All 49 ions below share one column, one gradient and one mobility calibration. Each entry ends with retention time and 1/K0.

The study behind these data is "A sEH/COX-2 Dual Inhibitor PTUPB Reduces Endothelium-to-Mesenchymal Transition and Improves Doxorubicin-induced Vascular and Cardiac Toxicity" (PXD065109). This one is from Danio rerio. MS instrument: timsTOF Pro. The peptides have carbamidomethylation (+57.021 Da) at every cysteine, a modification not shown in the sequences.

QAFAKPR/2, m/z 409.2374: 18.3 min, 1/K0 0.761
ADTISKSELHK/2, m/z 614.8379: 19.7 min, 1/K0 0.899
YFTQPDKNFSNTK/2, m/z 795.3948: 27.2 min, 1/K0 0.993
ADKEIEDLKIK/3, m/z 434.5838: 27.9 min, 1/K0 0.738
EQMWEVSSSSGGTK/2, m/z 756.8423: 30.2 min, 1/K0 0.956
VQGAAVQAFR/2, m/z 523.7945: 28.1 min, 1/K0 0.809
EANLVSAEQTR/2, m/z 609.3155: 24.7 min, 1/K0 0.879
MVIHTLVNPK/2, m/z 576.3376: 33.4 min, 1/K0 0.899
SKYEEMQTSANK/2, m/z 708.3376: 19.4 min, 1/K0 0.928
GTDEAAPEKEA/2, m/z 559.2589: 18.3 min, 1/K0 0.830
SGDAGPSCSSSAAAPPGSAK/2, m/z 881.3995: 20.7 min, 1/K0 1.034
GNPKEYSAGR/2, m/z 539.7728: 16.3 min, 1/K0 0.806
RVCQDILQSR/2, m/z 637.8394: 25.8 min, 1/K0 0.924
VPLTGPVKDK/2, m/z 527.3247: 23.9 min, 1/K0 0.850
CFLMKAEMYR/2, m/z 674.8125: 64.8 min, 1/K0 0.947
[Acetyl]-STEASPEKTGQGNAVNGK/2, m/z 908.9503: 20.6 min, 1/K0 1.070
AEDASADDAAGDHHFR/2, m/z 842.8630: 20.6 min, 1/K0 1.015
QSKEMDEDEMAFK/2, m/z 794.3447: 28.3 min, 1/K0 1.012
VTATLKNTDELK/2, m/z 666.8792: 25.6 min, 1/K0 0.948
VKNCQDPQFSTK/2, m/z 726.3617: 21.0 min, 1/K0 0.956
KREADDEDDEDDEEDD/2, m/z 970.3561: 16.2 min, 1/K0 1.036
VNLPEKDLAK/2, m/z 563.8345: 27.1 min, 1/K0 0.905
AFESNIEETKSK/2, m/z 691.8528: 23.2 min, 1/K0 0.959
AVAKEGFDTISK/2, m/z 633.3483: 25.9 min, 1/K0 0.921
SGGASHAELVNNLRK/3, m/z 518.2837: 24.1 min, 1/K0 0.786
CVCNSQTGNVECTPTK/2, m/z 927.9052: 21.8 min, 1/K0 1.043
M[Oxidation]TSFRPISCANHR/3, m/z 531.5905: 23.7 min, 1/K0 0.784
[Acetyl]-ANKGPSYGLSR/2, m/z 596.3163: 25.7 min, 1/K0 0.897
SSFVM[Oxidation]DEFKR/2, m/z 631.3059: 29.8 min, 1/K0 0.894
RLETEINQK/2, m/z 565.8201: 21.1 min, 1/K0 0.851
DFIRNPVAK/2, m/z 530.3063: 30.2 min, 1/K0 0.839
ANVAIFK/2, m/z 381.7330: 31.2 min, 1/K0 0.699
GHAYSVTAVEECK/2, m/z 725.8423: 25.6 min, 1/K0 0.955
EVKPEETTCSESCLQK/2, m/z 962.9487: 22.9 min, 1/K0 1.084
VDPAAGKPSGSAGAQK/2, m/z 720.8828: 18.2 min, 1/K0 0.942
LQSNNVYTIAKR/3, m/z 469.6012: 27.1 min, 1/K0 0.746
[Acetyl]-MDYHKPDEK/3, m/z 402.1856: 21.9 min, 1/K0 0.691
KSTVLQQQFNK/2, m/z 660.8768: 25.3 min, 1/K0 0.919
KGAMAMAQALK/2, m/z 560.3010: 28.4 min, 1/K0 0.869
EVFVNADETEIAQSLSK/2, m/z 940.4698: 58.8 min, 1/K0 1.091
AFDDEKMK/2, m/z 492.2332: 20.7 min, 1/K0 0.811
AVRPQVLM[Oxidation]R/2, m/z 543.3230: 23.8 min, 1/K0 0.871
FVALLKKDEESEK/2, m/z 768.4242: 28.4 min, 1/K0 1.049
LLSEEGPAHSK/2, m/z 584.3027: 21.3 min, 1/K0 0.866
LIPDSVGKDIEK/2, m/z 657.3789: 62.6 min, 1/K0 0.978
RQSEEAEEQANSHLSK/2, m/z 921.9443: 19.5 min, 1/K0 1.065
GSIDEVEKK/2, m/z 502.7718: 19.3 min, 1/K0 0.811
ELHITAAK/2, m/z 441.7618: 23.1 min, 1/K0 0.777
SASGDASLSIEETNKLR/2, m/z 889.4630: 60.2 min, 1/K0 1.169